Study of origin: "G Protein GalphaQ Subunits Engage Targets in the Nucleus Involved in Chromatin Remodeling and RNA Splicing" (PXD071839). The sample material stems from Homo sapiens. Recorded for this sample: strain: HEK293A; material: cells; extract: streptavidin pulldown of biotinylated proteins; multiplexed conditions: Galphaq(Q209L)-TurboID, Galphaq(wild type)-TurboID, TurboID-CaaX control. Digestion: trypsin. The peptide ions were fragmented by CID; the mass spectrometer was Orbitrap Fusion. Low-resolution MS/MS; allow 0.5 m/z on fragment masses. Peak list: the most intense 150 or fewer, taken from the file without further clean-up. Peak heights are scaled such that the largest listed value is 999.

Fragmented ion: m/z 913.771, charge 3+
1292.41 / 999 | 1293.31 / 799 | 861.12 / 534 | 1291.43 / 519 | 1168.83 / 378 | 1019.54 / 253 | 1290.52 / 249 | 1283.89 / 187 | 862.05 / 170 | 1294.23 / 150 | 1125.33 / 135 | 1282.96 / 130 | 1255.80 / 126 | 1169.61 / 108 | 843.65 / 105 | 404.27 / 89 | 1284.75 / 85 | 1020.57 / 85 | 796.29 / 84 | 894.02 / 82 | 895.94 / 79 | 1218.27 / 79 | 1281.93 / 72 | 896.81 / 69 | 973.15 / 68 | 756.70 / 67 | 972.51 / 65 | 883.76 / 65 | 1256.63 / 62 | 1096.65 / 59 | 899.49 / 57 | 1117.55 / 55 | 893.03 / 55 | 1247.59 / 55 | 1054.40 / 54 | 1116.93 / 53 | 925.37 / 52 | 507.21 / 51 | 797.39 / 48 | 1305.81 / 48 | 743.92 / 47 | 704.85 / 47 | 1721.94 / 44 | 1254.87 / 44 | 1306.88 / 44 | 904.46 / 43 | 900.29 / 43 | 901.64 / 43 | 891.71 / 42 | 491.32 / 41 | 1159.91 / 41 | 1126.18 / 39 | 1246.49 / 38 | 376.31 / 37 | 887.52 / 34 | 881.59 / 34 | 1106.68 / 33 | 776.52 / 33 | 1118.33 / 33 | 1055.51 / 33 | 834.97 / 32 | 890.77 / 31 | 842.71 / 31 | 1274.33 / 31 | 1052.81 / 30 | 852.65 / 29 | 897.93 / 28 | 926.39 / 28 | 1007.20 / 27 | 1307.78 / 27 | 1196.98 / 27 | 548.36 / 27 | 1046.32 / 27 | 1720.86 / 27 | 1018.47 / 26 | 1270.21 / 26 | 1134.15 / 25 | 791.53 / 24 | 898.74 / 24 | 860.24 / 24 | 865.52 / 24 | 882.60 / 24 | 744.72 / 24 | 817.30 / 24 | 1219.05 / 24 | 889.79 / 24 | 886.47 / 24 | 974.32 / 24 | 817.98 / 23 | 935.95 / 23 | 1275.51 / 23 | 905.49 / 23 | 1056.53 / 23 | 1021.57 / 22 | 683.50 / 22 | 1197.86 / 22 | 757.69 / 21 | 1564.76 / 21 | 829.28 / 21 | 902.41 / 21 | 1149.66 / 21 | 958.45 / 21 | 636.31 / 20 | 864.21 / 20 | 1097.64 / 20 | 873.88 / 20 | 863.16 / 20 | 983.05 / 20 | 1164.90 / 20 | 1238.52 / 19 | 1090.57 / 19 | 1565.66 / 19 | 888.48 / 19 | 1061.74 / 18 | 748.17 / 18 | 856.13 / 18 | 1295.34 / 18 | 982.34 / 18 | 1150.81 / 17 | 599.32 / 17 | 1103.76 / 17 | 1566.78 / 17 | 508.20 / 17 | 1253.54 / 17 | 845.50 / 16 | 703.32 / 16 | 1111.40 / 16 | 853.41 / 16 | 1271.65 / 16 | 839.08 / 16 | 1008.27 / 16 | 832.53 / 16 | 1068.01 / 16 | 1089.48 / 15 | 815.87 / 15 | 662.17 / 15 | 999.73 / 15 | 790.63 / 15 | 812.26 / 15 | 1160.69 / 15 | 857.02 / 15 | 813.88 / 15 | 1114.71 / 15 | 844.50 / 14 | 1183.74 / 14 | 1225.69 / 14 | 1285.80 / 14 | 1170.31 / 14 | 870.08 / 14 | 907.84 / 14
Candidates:
1. (+304.21)-VSGPMQDSFK(+304.21)EEC(+57.02)EC(+57.02)TAR (99%)
Modifications: a TMTpro tag on the N-terminus, a TMTpro tag on K10, carbamidomethylation on C13 and carbamidomethylation on C15
Formula: C101[13C]14H185N27[15N]4O39S3
Bonds covered: 15 of 17
Protein's organism: Homo sapiens
Fragment ions: 861.12 (y11++), 1168.83 (y17++), 1019.54 (b7), 1125.33 (y16++), 1282.96 (b17++), 843.65 (b10++), 404.27 (b1), 1020.57 (b7 isotope), 796.29 (y6), 972.51 (b12++), 1096.65 (y15++), 1247.59 (b16++), 1054.40 (y8), 925.37 (y7), 507.21 (y4), 797.39 (y6 isotope), 743.92 (y9++), 904.46 (b6), 491.32 (b2), 376.31 (a1), 1106.68 (b8), 776.52 (b5), 1055.51 (y8 isotope), 926.39 (y7 isotope), 548.36 (b3), 1720.86 (y11), 886.47 (b6-H2O), 905.49 (b6 isotope), 636.31 (y5), 508.20 (y4 isotope)